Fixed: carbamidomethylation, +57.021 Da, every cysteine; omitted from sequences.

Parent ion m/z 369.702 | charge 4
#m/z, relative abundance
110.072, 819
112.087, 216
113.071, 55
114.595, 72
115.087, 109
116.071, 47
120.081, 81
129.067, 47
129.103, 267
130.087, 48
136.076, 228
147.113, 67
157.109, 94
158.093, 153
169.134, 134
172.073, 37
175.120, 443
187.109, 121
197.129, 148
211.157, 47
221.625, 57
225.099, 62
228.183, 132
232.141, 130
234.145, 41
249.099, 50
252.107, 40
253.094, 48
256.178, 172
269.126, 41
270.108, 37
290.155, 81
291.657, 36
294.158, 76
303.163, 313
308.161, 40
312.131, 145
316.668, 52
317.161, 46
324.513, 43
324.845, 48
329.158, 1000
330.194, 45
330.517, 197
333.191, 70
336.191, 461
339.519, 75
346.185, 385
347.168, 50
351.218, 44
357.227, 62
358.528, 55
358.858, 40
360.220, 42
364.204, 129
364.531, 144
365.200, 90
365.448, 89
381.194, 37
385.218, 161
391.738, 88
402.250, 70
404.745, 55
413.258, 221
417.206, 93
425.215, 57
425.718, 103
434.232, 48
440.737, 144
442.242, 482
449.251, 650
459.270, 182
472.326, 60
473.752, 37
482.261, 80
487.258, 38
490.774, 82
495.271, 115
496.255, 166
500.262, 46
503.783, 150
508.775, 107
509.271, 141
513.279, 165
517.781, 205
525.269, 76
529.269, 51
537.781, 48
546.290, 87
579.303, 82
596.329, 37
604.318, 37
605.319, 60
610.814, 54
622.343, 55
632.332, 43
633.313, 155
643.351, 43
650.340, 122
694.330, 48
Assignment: not identified
Neutral mass: 1474.779 Da

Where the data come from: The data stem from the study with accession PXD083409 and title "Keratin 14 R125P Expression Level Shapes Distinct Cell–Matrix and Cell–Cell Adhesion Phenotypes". Origin (species): Homo sapiens. The proteins were cleaved with trypsin. The instrument used was Q Exactive HF.